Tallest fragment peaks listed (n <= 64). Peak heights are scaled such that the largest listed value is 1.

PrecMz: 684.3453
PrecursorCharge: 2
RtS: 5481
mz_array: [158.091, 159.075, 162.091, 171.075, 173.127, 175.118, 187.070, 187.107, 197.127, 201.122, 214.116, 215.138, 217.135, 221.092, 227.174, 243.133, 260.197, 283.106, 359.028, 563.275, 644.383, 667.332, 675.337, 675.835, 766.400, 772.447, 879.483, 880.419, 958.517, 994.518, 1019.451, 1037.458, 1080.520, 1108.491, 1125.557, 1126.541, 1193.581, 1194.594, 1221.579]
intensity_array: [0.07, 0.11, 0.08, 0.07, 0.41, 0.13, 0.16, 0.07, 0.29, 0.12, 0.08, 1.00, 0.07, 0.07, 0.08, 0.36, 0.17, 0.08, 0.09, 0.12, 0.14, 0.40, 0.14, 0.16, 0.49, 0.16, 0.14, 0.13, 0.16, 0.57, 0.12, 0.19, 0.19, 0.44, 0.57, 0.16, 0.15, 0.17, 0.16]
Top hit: ELMDIVGGAEALK and a sodium ion in place of a proton (+21.982 Da), position not fixed by the fragments (probable, 90%)
Assigned peaks:
214.116  VGG internal
215.138  a2+
243.133  b2+
260.197  y2+
563.275  y11++
667.332  y7+
675.337  precursor-H2O++
675.835  precursor-NH3++
766.400  y8+
879.483  y9+
994.518  y10+
1019.451  b10-H2O+
1037.458  b10+
1108.491  b11+
1125.557  y11+
1193.581  a12+
1194.594  a12+ M+1
1221.579  b12+

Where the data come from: The material is from Nitrospira marina Nb-295. Recorded for this sample: strain: Nb-295; material: cells. The peptides result from digestion with trypsin. Instrument for these spectra: Q Exactive.